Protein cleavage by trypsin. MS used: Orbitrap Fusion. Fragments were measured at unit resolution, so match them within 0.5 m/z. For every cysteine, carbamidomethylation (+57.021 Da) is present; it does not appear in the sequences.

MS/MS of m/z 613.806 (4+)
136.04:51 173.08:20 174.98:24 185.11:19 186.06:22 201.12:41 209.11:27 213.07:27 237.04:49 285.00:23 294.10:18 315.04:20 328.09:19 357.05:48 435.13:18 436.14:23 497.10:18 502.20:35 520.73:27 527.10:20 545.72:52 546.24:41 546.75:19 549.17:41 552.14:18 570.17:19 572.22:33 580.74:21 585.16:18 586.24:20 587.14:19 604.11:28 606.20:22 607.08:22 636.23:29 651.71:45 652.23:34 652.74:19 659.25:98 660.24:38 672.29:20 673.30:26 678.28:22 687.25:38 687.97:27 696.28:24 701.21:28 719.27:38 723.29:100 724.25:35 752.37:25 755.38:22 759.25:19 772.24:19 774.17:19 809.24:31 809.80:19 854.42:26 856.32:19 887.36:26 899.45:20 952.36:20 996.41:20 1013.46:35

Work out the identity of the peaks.
- y1 +R, 174.98
- y3 +M(ox)N, 436.14
- y4 +L, 549.17
- y5 +S, 636.23
- y6 +S, 723.29
- y17^3, 659.25
- b2 +HV, 237.04
- b5 +LQQ, 606.20
- b6 +L, 719.27
- b8^2 +HF, 502.20
- b9^2 +S, 545.72
- b11^2 +PD, 651.71
- b11^3, 435.13
- b12^2 +A, 687.25
- b14^2 +QD, 809.24
- b17^2 +ISS, 952.36
- b12-H2O^2, 678.28
- a2, 209.11
- b7 or b15-H2O^2, 856.32
- y6 iso1, 724.25

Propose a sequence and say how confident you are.
HVLQQLHFSPDAQDISSLM(ox)NR (confidence 0.99)

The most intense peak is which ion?
The ion observed at m/z 723.29 is y6. It represents the last 6 residues (SSLMNR), charge 1+.

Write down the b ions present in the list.
b2, b5, b6, b8, b9, b11, b12, b14 and b17.

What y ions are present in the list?
y1, y3, y4, y5, y6 and y17.

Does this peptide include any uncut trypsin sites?
Zero.